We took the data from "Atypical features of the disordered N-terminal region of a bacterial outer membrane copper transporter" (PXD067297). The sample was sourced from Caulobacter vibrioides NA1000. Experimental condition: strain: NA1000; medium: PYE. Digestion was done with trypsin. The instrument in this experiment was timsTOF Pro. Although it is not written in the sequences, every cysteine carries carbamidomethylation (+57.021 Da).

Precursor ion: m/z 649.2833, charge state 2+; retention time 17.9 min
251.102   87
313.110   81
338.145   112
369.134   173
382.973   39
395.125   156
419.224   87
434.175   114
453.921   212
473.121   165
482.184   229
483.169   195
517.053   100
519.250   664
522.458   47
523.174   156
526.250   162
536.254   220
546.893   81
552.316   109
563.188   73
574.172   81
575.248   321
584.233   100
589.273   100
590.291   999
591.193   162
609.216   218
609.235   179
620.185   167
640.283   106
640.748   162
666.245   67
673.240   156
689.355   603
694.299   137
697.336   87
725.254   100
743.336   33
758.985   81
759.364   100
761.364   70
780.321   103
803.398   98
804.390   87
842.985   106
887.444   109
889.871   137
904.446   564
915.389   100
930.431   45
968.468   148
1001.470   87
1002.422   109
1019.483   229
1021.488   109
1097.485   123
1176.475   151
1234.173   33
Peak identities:
519.250 → y(4)
590.291 → y(5)
689.355 → y(6)
803.398 → y(7)
904.446 → y(8)
1019.483 → y(9)
609.216 → b(5)
1001.470 → y(9)-H2O
251.102 → a(2)
640.283 → precursor-H2O^2+
Proposed sequence: DYDTNVATQDR [firm]
Modified residues: none | Chemical formula: C52H80N16O23 | Error: -4.8 ppm | Matched intensity: 38% | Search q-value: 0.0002 | Species: Caulobacter vibrioides | Neutral mass: 1296.552 Da | Order taken from the database: D1-Y2, T8-R11